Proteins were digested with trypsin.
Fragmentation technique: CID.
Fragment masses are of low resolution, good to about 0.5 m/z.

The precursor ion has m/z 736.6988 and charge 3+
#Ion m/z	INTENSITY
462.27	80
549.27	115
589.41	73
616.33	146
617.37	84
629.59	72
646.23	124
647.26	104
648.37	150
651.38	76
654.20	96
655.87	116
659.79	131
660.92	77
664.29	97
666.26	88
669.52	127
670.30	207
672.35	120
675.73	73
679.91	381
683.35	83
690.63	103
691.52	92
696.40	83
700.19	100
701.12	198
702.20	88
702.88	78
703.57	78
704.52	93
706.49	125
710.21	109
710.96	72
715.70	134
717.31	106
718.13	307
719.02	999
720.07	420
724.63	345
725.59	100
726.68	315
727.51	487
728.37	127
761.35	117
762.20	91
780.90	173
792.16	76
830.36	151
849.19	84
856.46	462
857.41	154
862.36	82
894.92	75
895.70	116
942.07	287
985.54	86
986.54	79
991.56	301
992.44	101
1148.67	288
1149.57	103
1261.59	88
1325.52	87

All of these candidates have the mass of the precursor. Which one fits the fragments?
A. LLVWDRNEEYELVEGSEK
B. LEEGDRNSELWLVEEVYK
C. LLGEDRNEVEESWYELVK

Option A. b and y ions matched to peaks: 12 for A, 3 for B and 3 for C.

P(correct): 99%
Explained peaks: 549.27: y_5 | 648.37: y_6 | 659.79: b_10^2+ | 724.63: b_11^2+ | 761.35: y_7 | 780.90: b_12^2+ | 830.36: b_13^2+ | 849.19: y_14^2+ | 894.92: b_14^2+ | 942.07: y_15^2+ | 991.56: y_16^2+